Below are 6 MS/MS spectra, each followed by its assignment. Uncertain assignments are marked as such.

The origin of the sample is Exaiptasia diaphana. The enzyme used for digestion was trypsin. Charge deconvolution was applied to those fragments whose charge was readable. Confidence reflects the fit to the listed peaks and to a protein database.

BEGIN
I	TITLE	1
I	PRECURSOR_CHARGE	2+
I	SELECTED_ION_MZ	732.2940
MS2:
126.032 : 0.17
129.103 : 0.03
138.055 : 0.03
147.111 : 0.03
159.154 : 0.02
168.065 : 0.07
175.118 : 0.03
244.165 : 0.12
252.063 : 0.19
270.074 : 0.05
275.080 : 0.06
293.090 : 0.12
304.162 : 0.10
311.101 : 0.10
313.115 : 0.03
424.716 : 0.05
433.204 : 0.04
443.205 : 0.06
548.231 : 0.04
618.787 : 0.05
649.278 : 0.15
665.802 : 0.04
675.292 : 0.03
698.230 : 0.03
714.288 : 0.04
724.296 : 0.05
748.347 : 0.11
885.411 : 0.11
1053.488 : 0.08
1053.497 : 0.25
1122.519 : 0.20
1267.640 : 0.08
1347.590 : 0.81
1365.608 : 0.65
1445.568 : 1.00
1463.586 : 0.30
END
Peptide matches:
- ENS[Phospho]PAHVTDEER, probability 99%
Explained intensity: 28% | Precursor neutral mass: 1462.573 Da
Peak labels: {"precursor": 1463.586, "y9": 1053.497, "y10-H3PO4": 1122.519, "y5": 649.278, "y6": 748.347, "y7": 885.411, "y2": 304.162, "y7^2": 443.205, "y11-H3PO4^2": 618.787, "y3": 433.204, "y4": 548.231, "b6-H2O": 698.230, "y1": 175.118, "b3-H3PO4": 313.115}

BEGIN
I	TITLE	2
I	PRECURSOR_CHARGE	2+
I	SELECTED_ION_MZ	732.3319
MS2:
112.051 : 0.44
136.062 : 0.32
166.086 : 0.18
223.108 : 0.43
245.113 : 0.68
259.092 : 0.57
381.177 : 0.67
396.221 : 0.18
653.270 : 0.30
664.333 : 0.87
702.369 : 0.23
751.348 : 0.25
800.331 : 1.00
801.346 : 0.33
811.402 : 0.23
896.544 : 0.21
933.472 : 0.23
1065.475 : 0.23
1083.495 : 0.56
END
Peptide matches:
- RS[Phospho]VTEFPSVTGGF, probability 70%
- RSVT[Phospho]EFPSVTGGF, probability 15%
Too few site-determining ions to place the modification firmly.
Precursor neutral mass: 1462.649 Da
Peak labels, taking the likeliest candidate: {"b6": 800.331, "y7": 664.333, "y4": 381.177, "b9": 1083.495, "y2": 223.108, "b5": 653.270, "y8": 811.402, "b6-H3PO4": 702.369, "b9-H2O": 1065.475, "y1": 166.086}

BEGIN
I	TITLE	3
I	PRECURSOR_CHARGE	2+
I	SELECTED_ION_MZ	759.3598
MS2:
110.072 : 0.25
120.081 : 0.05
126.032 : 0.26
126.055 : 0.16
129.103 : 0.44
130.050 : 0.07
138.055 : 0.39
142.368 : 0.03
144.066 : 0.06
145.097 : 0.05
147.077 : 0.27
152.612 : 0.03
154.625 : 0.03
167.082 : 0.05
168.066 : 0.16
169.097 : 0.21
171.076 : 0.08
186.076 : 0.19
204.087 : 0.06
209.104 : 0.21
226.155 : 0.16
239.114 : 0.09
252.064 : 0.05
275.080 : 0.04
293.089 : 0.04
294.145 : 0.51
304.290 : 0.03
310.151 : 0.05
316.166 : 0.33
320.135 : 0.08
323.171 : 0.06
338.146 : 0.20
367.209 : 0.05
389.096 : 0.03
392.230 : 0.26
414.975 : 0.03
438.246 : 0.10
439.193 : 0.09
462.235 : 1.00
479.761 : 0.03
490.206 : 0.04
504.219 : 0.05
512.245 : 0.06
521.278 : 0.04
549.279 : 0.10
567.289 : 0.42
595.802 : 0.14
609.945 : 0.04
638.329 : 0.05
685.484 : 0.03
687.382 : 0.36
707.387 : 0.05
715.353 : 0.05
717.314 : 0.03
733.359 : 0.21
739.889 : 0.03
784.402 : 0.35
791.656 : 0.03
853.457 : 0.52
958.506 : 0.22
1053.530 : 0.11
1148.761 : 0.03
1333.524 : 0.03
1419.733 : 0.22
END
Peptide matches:
- KTHAEPS[Phospho]PKPAFQ, probability 99%
Explained intensity: 62% | Precursor neutral mass: 1516.705 Da
Peak labels: {"y4": 462.235, "y8-H3PO4": 853.457, "y2": 294.145, "b5": 567.289, "y6": 687.382, "internal-PAF": 316.166, "y1": 147.077, "imm H": 110.072, "b9-H3PO4": 958.506, "internal-PA": 169.097, "internal-HA": 209.104, "b7-H3PO4": 733.359, "internal-HAE": 338.146, "internal-PK": 226.155, "y11-H3PO4^2": 595.802, "y10-H3PO4": 1053.530, "b5-H2O": 549.279, "b4": 438.246, "internal-TH": 239.114, "internal-THAE": 439.193, "internal-HAE-H2O": 320.135, "y1-NH3": 130.050, "imm F": 120.081, "b3": 367.209, "internal-THA": 310.151, "internal-PS[Phospho]PK": 490.206, "b9-H3PO4^2": 479.761}

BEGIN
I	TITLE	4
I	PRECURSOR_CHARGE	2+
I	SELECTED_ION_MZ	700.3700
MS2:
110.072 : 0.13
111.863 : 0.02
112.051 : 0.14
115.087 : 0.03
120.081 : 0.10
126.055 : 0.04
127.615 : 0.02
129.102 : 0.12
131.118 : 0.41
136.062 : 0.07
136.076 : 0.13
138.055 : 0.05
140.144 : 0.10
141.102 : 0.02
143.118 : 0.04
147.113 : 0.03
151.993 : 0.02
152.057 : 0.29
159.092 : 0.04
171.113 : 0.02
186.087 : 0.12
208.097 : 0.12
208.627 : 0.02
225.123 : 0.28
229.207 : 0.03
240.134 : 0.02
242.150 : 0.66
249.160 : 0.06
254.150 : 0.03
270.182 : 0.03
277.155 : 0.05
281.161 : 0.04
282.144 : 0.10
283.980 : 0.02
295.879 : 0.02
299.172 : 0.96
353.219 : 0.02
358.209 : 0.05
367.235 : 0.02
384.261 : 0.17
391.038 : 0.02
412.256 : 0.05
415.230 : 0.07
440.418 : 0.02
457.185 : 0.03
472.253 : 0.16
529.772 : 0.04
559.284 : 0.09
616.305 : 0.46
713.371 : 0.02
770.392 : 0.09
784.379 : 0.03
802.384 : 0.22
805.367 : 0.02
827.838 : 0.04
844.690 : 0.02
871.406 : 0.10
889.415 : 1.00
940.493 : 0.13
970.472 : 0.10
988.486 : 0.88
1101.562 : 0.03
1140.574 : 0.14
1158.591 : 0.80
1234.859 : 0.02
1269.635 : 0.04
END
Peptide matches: unknown
Precursor neutral mass: 1398.725 Da

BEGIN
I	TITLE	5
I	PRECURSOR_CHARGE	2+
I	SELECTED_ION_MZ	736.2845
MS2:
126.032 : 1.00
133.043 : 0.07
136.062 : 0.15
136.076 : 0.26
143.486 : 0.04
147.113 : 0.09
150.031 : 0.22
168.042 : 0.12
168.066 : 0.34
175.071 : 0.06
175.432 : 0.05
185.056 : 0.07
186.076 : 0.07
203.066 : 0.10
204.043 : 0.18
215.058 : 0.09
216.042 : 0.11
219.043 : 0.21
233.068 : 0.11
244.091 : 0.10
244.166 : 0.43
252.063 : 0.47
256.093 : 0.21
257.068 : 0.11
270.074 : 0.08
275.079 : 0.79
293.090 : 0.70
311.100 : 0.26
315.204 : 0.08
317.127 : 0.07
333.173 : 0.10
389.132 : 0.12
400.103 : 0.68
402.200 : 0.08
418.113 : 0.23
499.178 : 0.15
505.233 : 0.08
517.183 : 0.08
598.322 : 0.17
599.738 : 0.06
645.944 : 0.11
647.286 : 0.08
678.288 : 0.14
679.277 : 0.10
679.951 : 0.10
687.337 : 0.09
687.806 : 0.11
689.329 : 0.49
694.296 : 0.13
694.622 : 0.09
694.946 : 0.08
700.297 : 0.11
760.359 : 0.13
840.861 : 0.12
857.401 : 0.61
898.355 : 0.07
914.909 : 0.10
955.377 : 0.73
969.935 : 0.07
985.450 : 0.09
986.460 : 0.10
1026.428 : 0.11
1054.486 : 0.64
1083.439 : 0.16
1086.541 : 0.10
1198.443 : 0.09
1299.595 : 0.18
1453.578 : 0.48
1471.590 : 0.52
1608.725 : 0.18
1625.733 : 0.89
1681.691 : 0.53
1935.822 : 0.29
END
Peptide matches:
- DSADGAGAS[Phospho]DTEAPK, probability 75%
- DSADGAGASDT[Phospho]EAPK, probability 20%
Too few site-determining ions to place the modification firmly.
Precursor neutral mass: 1470.554 Da
Peak labels, taking the likeliest candidate: {"y9": 955.377, "y9-H3PO4": 857.401, "y2": 244.166, "b3-H2O": 256.093, "y11": 1083.439, "b6-H2O": 499.178, "b4": 389.132, "y10": 1026.428, "internal-ADG": 244.091, "b2": 203.066, "y11-H3PO4 13C": 986.460, "y11-H3PO4": 985.450, "y1": 147.113, "y3": 315.204, "b6": 517.183, "b2-H2O": 185.056, "y8": 898.355, "a2": 175.071, "y12^2": 599.738}

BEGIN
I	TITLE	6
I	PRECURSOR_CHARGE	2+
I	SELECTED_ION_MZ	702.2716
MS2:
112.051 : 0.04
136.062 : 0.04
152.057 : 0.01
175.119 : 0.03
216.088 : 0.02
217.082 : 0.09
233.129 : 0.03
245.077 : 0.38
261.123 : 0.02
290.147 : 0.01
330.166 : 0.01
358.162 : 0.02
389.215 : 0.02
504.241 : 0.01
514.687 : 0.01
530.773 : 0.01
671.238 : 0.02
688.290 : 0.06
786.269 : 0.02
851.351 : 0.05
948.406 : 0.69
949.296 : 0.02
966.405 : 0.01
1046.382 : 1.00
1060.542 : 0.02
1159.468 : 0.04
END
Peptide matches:
- DEIPYDS[Phospho]DVDR, probability 99%
Explained intensity: 94% | Precursor neutral mass: 1402.529 Da
Peak labels: {"y8": 1046.382, "y8-H3PO4": 948.406, "b2": 245.077, "a2": 217.082, "y6-H3PO4": 688.290, "y7-H3PO4": 851.351, "y9": 1159.468, "y1": 175.119, "internal-PY-CO": 233.129, "b3": 358.162, "y3": 389.215, "y6": 786.269, "y5": 671.238, "internal-PY": 261.123, "y8-H2O^2": 514.687, "y4": 504.241, "y2": 290.147, "a3": 330.166}